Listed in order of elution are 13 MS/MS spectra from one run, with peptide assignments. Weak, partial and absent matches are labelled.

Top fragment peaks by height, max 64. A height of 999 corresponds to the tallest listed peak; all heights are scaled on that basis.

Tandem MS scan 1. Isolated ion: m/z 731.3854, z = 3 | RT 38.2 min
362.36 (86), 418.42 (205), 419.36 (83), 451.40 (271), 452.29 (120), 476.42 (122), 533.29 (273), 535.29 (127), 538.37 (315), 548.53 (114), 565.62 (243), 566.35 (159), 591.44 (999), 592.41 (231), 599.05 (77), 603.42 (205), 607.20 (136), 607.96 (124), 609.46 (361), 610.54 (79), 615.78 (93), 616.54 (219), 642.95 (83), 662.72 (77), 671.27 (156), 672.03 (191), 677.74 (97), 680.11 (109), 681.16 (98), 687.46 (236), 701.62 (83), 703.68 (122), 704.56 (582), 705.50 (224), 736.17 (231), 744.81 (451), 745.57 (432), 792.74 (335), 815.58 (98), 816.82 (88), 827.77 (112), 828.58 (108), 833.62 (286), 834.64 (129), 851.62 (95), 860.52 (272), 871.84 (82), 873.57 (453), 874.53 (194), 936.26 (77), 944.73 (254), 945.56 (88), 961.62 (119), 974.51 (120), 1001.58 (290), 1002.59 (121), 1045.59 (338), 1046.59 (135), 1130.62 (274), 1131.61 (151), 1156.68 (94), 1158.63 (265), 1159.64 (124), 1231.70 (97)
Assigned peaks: b_1+ = 362.36; y_1+ = 451.40; b_3+ = 476.42; b_4+ = 533.29; y_2+ = 538.37; y_3-H2O+ = 591.44; y_3+ = 609.46; y_3+ 13C = 610.54; b_11++ = 616.54; b_6+ = 687.46; y_4-H2O+ = 704.56; b_13++ = 736.17; b_14++ = 792.74; y_5-H2O+ = 815.58; y_5+ = 833.62; y_5+ 13C = 834.64; b_8+ = 873.57; b_8+ 13C = 874.53; y_6+ = 961.62; b_9+ = 1001.58; b_9+ 13C = 1002.59; b_10+ = 1130.62; b_10+ 13C = 1131.61; b_11+ = 1231.70
Match: [+304.2054]-GGGGPGGEQETQE[-18.0106]LASK[+304.2054]
Probability: 0.65
Alternatives: [+304.2054]-GGGGPGGEQET[-18.0106]QELASK[+304.2054] (0.20)
Same sequence; the site is what is uncertain.
Precursor neutral mass: 2191.134 Da

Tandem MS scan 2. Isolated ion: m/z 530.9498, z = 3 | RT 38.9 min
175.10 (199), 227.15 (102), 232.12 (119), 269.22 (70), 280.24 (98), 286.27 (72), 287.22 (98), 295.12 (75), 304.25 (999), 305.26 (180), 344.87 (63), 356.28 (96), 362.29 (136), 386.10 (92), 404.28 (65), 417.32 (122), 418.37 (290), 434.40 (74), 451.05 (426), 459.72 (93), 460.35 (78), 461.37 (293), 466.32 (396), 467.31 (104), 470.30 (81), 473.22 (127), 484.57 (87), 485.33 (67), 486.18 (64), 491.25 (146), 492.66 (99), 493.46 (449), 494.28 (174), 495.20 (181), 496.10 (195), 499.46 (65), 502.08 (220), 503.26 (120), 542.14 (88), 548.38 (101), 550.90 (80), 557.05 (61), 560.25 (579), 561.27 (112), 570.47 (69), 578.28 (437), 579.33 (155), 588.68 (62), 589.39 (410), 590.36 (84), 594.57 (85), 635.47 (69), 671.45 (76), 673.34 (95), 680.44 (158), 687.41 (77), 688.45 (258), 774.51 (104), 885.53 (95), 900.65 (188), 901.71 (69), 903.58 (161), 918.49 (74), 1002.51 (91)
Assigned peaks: no ion series assigned
Match: no reliable match
Precursor neutral mass: 1589.828 Da

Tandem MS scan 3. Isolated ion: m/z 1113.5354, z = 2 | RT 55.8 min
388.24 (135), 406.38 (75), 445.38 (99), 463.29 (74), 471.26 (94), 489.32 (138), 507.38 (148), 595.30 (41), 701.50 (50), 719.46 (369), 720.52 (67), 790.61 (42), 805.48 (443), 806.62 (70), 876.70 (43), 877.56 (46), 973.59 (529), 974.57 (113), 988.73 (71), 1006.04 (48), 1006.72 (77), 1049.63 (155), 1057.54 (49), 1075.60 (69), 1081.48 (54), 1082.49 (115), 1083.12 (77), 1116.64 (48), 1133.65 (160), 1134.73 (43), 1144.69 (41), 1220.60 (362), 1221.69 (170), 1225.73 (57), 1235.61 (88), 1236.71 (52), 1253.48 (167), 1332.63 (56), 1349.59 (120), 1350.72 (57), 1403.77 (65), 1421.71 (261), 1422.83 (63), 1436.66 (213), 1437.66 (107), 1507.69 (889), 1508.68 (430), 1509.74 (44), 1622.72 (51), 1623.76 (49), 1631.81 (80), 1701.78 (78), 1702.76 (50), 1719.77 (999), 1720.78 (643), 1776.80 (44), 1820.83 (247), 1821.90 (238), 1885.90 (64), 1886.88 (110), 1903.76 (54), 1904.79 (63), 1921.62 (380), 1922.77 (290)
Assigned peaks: b_1+ = 406.38; b_2-H2O+ = 489.32; b_2+ = 507.38; y_4+ = 595.30; b_4-H2O+ = 701.50; b_4+ = 719.46; b_4+ 13C = 720.52; b_5+ = 790.61; y_6+ = 805.48; y_6+ 13C = 806.62; b_6+ = 877.56; y_8+ = 973.59; y_8+ 13C = 974.57; b_7+ = 1006.72; b_8-H2O+ = 1075.60; y_9-NH3+ = 1116.64; y_9+ = 1133.65; y_9+ 13C = 1134.73; y_10+ = 1220.60; y_10+ 13C = 1221.69; b_9-H2O+ = 1235.61; b_9-H2O+ 13C = 1236.71; b_9+ = 1253.48; y_11+ = 1349.59; b_11-H2O+ = 1403.77; b_11+ = 1421.71; b_11+ 13C = 1422.83; y_12+ = 1436.66; y_12+ 13C = 1437.66; y_13+ = 1507.69; y_13+ 13C = 1508.68; y_14+ = 1622.72; y_14+ 13C = 1623.76; b_13+ = 1631.81; y_15-H2O+ = 1701.78; y_15+ = 1719.77; y_15+ 13C = 1720.78; y_16+ = 1820.83; y_16+ 13C = 1821.90
Match: [+304.2054]-TTPDASESC[+57.0215]PAPLTTW[+31.9898]R
Probability: 0.85
Explained intensity: 77%; Cleavages seen: 11 of 16; Precursor neutral mass: 2225.056 Da

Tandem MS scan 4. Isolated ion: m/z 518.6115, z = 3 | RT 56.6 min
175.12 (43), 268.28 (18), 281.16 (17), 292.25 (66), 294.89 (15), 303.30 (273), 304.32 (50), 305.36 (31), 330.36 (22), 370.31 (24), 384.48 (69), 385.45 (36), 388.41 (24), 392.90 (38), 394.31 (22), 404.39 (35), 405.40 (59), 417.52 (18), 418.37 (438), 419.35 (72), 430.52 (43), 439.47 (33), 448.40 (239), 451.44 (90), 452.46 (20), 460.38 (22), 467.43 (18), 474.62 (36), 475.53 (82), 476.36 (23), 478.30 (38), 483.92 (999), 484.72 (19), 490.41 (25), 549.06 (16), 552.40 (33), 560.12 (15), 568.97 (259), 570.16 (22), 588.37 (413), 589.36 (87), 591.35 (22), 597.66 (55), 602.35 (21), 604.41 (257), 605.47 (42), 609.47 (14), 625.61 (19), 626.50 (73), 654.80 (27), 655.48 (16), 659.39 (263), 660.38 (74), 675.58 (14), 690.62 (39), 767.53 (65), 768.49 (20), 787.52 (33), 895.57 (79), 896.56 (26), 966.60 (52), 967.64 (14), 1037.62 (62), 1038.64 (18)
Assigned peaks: y_1+ = 175.12; y_3+ = 303.30; y_7++ = 330.36; y_8++ = 394.31; b_1+ or y_4+ = 418.37; b_5++ = 448.40; b_6++ = 483.92; y_11++ or b_8++ = 568.97; y_6+ = 588.37; y_6+ 13C = 589.36; b_3+ = 604.41; b_3+ 13C = 605.47; b_9++ = 626.50; y_7+ = 659.39; y_7+ 13C = 660.38; b_11++ = 690.62; b_4+ = 767.53; b_4+ 13C = 768.49; y_8+ = 787.52; b_5+ = 895.57; b_5+ 13C = 896.56; b_6+ = 966.60; b_6+ 13C = 967.64; b_7+ = 1037.62; b_7+ 13C = 1038.64
Match: [+304.2054]-LGEYQAAVDGAR
Probability: 0.99
Explained intensity: 75%; Cleavages seen: 7 of 11; Protein: Clathrin heavy chain 1 (Cltc, P11442); Precursor neutral mass: 1552.813 Da

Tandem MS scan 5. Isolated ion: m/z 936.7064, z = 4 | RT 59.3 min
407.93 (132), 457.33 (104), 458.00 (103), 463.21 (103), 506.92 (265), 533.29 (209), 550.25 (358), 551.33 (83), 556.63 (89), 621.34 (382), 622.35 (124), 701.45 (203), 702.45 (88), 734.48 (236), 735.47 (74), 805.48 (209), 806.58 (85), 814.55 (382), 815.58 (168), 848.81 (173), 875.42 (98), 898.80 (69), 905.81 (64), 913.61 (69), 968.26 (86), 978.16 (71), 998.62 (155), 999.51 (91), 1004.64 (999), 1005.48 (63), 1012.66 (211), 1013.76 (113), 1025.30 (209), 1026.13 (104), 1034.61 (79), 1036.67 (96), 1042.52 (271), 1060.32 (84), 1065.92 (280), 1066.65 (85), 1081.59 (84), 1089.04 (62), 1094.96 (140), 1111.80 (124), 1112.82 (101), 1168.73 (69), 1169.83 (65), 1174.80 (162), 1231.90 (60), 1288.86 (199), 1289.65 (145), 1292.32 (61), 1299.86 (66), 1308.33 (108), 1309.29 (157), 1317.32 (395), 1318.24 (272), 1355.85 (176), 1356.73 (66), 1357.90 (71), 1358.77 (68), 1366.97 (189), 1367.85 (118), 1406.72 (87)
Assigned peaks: y_3+ = 463.21; b_2+ or y_4-NH3+ = 533.29; y_4+ = 550.25; y_4+ 13C = 551.33; y_5+ = 621.34; y_5+ 13C = 622.35; b_4+ = 701.45; b_4+ 13C = 702.45; y_6+ = 734.48; y_6+ 13C = 735.47; y_7+ = 805.48; y_7+ 13C = 806.58; b_5+ = 814.55; b_5+ 13C = 815.58; b_6+ = 913.61; y_17++ = 968.26; b_16-H2O++ = 978.16; b_7+ = 1012.66; b_7+ 13C = 1013.76; y_18++ = 1025.30; y_9+ = 1034.61; y_19++ = 1081.59; b_8+ = 1111.80; b_8+ 13C = 1112.82; b_9+ = 1168.73; y_22++ = 1231.90; y_23++ = 1288.86; y_24++ = 1317.32; b_23++ = 1355.85; y_25-H2O++ = 1357.90; y_25++ = 1366.97
Match: [+304.2054]-NNPAIVVVGNN[+0.9840]GQINYDHQNDGATQALASC[+57.0215]QR
Probability: 0.65
Alternatives: [+304.2054]-NNPAIVVVGNNGQIN[+0.9840]YDHQNDGATQALASC[+57.0215]QR (0.10); [+304.2054]-NNPAIVVVGNNGQINYDHQN[+0.9840]DGATQALASC[+57.0215]QR (0.10); [+304.2054]-NNPAIVVVGN[+0.9840]NGQINYDHQNDGATQALASC[+57.0215]QR (0.10)
Same sequence; the site is what is uncertain.
Protein: Protein ERGIC-53 (Lman1, Q62902); Precursor neutral mass: 3742.796 Da

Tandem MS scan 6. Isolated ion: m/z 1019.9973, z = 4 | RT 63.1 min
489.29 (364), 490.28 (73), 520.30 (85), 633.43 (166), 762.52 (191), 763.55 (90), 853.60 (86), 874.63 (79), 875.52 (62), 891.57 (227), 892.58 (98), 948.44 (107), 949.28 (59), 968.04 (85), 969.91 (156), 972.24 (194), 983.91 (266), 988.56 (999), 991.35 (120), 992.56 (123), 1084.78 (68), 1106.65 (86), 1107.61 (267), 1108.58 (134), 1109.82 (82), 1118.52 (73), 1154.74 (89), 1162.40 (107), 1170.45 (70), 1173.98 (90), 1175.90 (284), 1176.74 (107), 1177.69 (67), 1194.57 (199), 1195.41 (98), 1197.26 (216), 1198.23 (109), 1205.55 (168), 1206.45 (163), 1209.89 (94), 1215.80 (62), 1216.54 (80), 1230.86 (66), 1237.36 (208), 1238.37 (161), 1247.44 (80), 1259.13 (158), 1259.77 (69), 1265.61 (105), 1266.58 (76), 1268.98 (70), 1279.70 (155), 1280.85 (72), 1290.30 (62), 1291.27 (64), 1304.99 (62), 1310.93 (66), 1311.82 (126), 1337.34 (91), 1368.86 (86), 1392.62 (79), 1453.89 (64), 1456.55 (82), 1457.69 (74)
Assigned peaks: y_4+ = 489.29; y_4+ 13C = 490.28; b_2+ = 520.30; b_3+ = 633.43; b_4+ = 762.52; b_4+ 13C = 763.55; b_5+ = 891.57; b_5+ 13C = 892.58; b_6+ = 992.56; b_7+ = 1107.61; b_7+ 13C = 1108.58; b_8+ = 1194.57; b_8+ 13C = 1195.41; b_25+++ = 1197.26; y_20++ = 1368.86; b_10+ = 1456.55; b_10+ 13C = 1457.69
Match: [+304.2054]-SQIEETDSM[+15.9949]DFSSMTLTQIK[+304.2054]RQEM[+31.9898]DSQVR
Probability: 0.25
Alternatives: [+304.2054]-SQIEETDSM[+15.9949]DFSSM[+31.9898]TLTQIK[+304.2054]RQEMDSQVR (0.10)
Same sequence; the site is what is uncertain.
Precursor neutral mass: 4075.960 Da

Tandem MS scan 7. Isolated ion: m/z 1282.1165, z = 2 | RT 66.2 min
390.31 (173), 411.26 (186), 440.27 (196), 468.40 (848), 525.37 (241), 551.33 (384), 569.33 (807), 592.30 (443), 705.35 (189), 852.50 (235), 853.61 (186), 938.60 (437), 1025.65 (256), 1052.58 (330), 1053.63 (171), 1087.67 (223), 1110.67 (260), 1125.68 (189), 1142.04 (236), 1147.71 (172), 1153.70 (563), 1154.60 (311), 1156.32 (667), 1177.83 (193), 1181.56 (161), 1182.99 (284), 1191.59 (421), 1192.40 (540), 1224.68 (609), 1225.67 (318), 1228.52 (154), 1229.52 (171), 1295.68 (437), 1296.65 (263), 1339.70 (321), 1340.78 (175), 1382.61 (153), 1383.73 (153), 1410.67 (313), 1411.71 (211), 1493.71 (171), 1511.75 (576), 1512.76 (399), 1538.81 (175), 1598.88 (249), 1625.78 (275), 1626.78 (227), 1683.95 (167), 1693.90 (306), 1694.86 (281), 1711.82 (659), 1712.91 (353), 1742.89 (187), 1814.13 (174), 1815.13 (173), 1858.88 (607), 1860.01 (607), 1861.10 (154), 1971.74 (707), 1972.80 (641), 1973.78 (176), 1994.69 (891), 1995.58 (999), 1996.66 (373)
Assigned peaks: y_3+ = 390.31; a_1+ = 440.27; b_1+ = 468.40; b_2-H2O+ = 551.33; b_2+ = 569.33; y_5+ = 592.30; y_6+ = 705.35; y_7+ = 852.50; b_6+ = 938.60; b_7+ = 1025.65; y_9+ = 1052.58; y_9+ 13C = 1053.63; a_9+ = 1125.68; b_9+ = 1153.70; b_9+ 13C = 1154.60; b_20++ = 1156.32; y_10+ = 1181.56; b_21++ = 1191.59; b_10+ = 1224.68; b_10+ 13C = 1225.67; b_11+ = 1295.68; b_11+ 13C = 1296.65; y_12+ = 1339.70; y_12+ 13C = 1340.78; b_12+ = 1382.61; b_12+ 13C = 1383.73; y_13+ = 1410.67; y_13+ 13C = 1411.71; b_13-H2O+ = 1493.71; b_13+ = 1511.75; b_13+ 13C = 1512.76; y_15+ = 1538.81; b_14+ = 1598.88; y_16+ = 1625.78; y_16+ 13C = 1626.78; a_15+ = 1683.95; b_15-H2O+ = 1693.90; b_15+ = 1711.82; b_15+ 13C = 1712.91; b_16+ = 1858.88; b_16+ 13C = 1860.01; y_20+ = 1994.69; y_20+ 13C = 1995.58
Match: [+304.2054]-YTPSGQSGAAASESLFISN[+0.9840]HAY
Probability: 0.90
Explained intensity: 74%; Cleavages seen: 16 of 21; Precursor neutral mass: 2562.218 Da

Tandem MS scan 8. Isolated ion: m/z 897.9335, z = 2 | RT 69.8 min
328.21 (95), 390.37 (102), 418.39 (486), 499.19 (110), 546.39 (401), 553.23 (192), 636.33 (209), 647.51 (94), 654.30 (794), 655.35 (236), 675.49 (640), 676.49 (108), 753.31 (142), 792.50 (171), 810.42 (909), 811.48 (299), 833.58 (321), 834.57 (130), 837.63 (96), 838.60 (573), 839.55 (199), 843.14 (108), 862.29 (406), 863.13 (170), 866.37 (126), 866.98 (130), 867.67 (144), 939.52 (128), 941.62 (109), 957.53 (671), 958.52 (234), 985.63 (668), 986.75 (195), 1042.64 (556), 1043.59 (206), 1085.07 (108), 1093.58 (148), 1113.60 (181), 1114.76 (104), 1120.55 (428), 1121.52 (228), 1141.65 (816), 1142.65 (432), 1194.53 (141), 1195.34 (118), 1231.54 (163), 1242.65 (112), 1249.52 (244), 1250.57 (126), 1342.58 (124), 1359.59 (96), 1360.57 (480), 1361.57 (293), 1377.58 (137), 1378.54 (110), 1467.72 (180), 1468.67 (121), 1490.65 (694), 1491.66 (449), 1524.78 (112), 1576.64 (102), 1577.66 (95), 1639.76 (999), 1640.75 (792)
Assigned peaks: y_3+ = 328.21; a_1+ = 390.37; b_1+ = 418.39; b_2+ = 546.39; y_6+ = 553.23; y_7-H2O+ = 636.33; a_3+ = 647.51; y_7+ = 654.30; y_7+ 13C = 655.35; b_3+ = 675.49; b_3+ 13C = 676.49; y_8+ = 753.31; y_9-H2O+ = 792.50; y_9+ = 810.42; y_9+ 13C = 811.48; b_4+ = 838.60; b_4+ 13C = 839.55; y_10-H2O+ = 939.52; y_10+ = 957.53; y_10+ 13C = 958.52; b_5+ = 985.63; b_5+ 13C = 986.75; b_6+ = 1042.64; b_6+ 13C = 1043.59; y_11+ = 1120.55; y_11+ 13C = 1121.52; b_7+ = 1141.65; b_7+ 13C = 1142.65; y_12-H2O+ = 1231.54; b_8+ = 1242.65; y_12+ = 1249.52; y_12+ 13C = 1250.57; y_13-H2O+ = 1359.59; y_13-NH3+ = 1360.57; y_13-NH3+ 13C = 1361.57; y_13+ = 1377.58; y_13+ 13C = 1378.54; b_11+ = 1467.72; b_11+ 13C = 1468.67; b_12+ = 1524.78; b_13+ = 1639.76; b_13+ 13C = 1640.75
Match: [+304.2054]-LQEYFGVTD[-18.0106]GAGDH
Probability: 0.75
Alternatives: [+304.2054]-LQEYFGVT[-18.0106]DGAGDH (0.05)
Same sequence; the site is what is uncertain.
Precursor neutral mass: 1793.852 Da

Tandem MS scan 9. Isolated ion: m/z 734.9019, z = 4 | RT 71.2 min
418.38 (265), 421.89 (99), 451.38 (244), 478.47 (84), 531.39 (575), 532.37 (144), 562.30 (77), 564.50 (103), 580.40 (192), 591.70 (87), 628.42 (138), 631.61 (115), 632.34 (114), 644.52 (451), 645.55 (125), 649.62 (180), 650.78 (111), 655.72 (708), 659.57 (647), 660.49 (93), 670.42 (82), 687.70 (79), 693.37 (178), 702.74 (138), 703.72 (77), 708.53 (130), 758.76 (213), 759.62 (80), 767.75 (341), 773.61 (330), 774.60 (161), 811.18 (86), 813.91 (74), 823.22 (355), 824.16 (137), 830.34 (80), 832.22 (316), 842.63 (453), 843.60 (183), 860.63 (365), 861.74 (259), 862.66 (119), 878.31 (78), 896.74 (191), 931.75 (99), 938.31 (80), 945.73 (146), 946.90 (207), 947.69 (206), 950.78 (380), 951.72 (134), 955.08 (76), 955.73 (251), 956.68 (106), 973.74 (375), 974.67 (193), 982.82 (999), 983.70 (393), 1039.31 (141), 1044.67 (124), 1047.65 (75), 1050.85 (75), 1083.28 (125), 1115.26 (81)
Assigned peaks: no ion series assigned
Match: not identified
Precursor neutral mass: 2935.578 Da

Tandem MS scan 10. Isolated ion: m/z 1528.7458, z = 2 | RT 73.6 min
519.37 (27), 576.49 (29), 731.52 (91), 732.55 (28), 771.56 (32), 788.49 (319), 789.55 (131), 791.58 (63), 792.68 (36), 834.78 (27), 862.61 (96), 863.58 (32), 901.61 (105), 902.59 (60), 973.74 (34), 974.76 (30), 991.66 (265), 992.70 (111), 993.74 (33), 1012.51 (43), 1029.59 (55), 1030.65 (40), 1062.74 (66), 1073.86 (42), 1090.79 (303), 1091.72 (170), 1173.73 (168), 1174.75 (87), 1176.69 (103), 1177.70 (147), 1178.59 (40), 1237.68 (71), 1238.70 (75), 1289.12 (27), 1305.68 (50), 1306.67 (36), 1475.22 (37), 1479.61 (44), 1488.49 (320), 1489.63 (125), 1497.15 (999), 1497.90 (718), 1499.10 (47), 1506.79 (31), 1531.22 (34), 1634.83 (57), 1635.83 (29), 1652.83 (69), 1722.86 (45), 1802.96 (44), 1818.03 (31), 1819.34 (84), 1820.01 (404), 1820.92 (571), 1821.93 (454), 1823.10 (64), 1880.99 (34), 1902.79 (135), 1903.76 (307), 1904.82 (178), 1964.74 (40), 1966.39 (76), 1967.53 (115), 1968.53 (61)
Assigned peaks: b_2+ = 519.37; b_3+ = 576.49; y_6+ = 731.52; y_6+ 13C = 732.55; y_7-NH3+ = 771.56; y_7+ = 788.49; y_7+ 13C = 789.55; b_5+ = 791.58; b_5+ 13C = 792.68; b_6+ = 862.61; b_6+ 13C = 863.58; y_8+ = 901.61; y_8+ 13C = 902.59; b_7-H2O+ = 973.74; b_7+ = 991.66; b_7+ 13C = 992.70; y_9+ = 1029.59; y_9+ 13C = 1030.65; a_8+ = 1062.74; b_8+ = 1090.79; b_8+ 13C = 1091.72; y_10+ = 1176.69; b_9+ = 1237.68; y_11+ = 1305.68; y_11+ 13C = 1306.67; y_12-NH3+ = 1506.79; y_13-NH3+ = 1634.83; y_13-NH3+ 13C = 1635.83; y_14+ = 1722.86; y_15-NH3+ = 1802.96; y_15+ = 1820.01; b_14+ = 1880.99
Match: [+304.2054]-ITGTNAEVM[+15.9949]PAQW[+31.9898]EFQIGPC[+57.0215]EGIR
Probability: 0.90
Explained intensity: 36%; Cleavages seen: 14 of 23; Protein: Glutamine synthetase (Glul, P09606); Precursor neutral mass: 3055.477 Da

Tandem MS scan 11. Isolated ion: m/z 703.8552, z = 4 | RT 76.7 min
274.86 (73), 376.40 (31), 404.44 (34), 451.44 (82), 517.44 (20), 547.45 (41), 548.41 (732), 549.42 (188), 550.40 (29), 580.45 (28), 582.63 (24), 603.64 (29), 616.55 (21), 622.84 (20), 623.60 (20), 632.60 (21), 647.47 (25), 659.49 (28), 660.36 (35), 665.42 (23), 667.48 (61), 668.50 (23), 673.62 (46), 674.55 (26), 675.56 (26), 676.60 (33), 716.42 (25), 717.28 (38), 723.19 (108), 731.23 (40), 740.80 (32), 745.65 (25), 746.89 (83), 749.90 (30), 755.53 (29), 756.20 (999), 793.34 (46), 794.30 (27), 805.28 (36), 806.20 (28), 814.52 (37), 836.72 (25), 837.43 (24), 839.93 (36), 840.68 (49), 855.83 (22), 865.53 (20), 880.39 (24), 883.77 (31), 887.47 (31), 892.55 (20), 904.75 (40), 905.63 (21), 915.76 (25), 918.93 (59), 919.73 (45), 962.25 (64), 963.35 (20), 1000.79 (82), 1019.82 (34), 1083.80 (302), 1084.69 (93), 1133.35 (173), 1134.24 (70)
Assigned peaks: b_1+ = 376.40; y_1+ = 451.44; y_2+ = 548.41; y_3+ = 647.47; b_11++ = 839.93; y_13++ = 1000.79; b_15++ = 1083.80; b_16++ = 1133.35
Match: [+304.2054]-AAFFAERFESW[+31.9898]EDDQVPK[+304.2054]
Probability: 0.80
Precursor neutral mass: 2811.392 Da

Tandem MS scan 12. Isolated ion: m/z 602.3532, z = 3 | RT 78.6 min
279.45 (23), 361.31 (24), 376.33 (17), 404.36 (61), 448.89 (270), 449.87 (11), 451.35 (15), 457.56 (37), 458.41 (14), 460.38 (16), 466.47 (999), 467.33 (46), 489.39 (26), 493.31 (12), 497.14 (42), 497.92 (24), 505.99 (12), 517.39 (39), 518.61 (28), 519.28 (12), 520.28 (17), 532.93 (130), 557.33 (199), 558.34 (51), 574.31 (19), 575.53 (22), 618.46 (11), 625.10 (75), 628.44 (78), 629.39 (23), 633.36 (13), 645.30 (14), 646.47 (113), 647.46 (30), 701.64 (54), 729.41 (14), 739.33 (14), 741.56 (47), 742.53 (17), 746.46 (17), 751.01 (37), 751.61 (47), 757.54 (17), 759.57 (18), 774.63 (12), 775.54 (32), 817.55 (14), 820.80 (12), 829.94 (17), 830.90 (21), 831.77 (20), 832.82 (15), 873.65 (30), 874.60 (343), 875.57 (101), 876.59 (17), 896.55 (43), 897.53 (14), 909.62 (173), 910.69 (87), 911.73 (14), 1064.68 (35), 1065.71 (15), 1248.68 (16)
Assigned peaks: y_5++ = 279.45; y_3+ = 361.31; b_1+ = 404.36; b_5++ = 448.89; a_2+ = 489.39; b_2+ = 517.39; b_7++ = 532.93; y_5+ = 557.33; y_5+ 13C = 558.34; b_9++ = 625.10; b_3+ = 646.47; b_3+ 13C = 647.46; y_13++ = 701.64; b_5+ = 896.55; b_5+ 13C = 897.53; y_9+ = 909.62; y_9+ 13C = 910.69; b_7+ = 1064.68; b_7+ 13C = 1065.71
Match: [+304.2054]-VLELDPALAPVVSR + a sodium ion in place of a proton (+21.982 Da) (site open)
Probability: 0.90
Protein: AH receptor-interacting protein (Aip, Q5FWY5); Precursor neutral mass: 1804.038 Da

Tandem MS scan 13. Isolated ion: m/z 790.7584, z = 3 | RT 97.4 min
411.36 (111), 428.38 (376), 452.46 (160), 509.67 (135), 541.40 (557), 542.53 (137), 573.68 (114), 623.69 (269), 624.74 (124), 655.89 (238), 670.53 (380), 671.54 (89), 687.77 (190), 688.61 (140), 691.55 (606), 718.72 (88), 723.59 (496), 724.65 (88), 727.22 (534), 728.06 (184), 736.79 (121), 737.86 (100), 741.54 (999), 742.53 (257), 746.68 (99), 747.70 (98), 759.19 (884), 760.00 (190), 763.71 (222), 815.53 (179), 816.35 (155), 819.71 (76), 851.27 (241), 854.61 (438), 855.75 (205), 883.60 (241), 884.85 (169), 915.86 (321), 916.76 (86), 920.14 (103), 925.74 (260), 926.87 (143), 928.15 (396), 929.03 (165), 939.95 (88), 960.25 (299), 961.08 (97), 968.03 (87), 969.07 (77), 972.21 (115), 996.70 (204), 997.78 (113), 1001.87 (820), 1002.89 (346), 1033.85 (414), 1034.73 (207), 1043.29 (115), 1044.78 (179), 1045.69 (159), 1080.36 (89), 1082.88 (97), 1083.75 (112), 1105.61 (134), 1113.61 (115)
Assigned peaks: y_4-NH3+ = 411.36; y_4+ = 428.38; b_1+ = 452.46; y_5+ = 541.40; y_5+ 13C = 542.53; y_6+ = 670.53; y_6+ 13C = 671.54; b_10++ = 723.59; y_7+ = 741.54; y_7+ 13C = 742.53; b_11++ = 759.19; b_12++ = 815.53; b_13++ = 851.27; y_8+ = 854.61; y_8+ 13C = 855.75; b_14++ = 915.86; y_9+ = 925.74; y_9+ 13C = 926.87; y_18++ = 960.25; b_15++ = 972.21; y_10+ = 996.70; y_10+ 13C = 997.78
Match: [+304.2054]-FSM[+15.9949]VLPEVEAALAEIPGVR, carrying a sodium ion in place of a proton (+21.982 Da) at an undetermined site
Probability: 0.90
Precursor neutral mass: 2369.253 Da

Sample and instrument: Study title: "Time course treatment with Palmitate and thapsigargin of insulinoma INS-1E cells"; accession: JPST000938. Taxon: Rattus rattus. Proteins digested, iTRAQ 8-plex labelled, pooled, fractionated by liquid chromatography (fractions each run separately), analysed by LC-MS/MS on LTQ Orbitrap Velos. Peptides were generated by digestion with trypsin. Recorded with CID fragmentation (instrument: LTQ Orbitrap Velos). MS2 resolution: low (0.5 m/z tolerance).